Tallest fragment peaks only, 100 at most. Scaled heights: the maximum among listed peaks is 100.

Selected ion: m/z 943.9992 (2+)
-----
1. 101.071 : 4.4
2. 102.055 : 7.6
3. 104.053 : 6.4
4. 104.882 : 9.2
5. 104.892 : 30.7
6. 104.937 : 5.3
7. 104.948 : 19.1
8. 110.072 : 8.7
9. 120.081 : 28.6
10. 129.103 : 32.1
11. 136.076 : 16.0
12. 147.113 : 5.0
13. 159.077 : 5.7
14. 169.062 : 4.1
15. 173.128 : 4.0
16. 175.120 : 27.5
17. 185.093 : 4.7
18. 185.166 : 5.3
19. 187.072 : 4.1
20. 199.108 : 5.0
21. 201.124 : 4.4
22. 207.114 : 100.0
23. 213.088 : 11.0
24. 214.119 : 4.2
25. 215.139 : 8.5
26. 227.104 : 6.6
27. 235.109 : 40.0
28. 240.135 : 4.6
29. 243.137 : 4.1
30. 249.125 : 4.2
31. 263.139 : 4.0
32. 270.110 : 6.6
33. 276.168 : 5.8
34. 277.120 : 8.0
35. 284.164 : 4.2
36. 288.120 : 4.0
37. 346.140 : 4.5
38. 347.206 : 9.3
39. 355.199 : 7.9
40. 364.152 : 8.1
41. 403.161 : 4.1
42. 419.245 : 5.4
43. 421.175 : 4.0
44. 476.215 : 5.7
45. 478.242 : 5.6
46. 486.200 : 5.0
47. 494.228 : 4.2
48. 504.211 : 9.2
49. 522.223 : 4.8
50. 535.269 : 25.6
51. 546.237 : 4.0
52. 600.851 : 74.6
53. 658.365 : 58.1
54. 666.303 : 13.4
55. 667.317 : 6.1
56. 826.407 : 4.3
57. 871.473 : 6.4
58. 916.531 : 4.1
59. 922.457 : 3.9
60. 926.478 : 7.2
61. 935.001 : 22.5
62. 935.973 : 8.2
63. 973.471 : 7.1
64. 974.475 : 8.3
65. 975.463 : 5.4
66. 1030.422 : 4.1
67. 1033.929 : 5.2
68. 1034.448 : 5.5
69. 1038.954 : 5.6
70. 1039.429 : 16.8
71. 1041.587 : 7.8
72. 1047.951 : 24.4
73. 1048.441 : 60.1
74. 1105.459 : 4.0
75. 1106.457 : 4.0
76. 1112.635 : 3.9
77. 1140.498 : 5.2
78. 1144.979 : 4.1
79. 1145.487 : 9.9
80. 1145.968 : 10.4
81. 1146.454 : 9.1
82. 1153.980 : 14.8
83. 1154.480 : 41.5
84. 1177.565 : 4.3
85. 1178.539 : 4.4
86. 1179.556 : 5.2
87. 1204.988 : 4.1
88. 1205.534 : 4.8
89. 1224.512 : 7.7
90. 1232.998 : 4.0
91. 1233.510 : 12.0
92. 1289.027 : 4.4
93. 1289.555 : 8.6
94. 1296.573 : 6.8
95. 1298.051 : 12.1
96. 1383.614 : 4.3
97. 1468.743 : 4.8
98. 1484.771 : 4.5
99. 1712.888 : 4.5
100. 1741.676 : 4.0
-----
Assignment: VNTAADDAAGLAIRELMR (high, 90%)
Chemical formula: C78H135N25O27S; Calculated monoisotopic mass: 1885.9680 Da; Precursor mass error: +8.4 ppm; Cleavages seen: 5 of 17; Protein: Flagellin (DVU_1441, Q72C43); Location: 38-55; Protein's organism: Nitratidesulfovibrio vulgaris; Observed mass: 1885.984 Da
Interpreted peaks:
175.120: y1
419.245: y3
600.851: y11(2+)
658.365: y12(2+)
214.119: b2
1468.743: b15
1712.888: b17
871.473: y7-17
1041.587: y9-17
1112.635: y10-17
1484.771: y14-17
935.001: precursor-18(2+)
102.055: imm E
104.053: imm M

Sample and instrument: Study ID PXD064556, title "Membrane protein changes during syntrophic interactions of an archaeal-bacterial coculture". Species in the dataset: Nitratidesulfovibrio vulgaris str. Hildenborough and Methanococcus maripaludis S2. Digestion of the proteins employed trypsin. Recorded with HCD fragmentation (instrument: Orbitrap Exploris 480).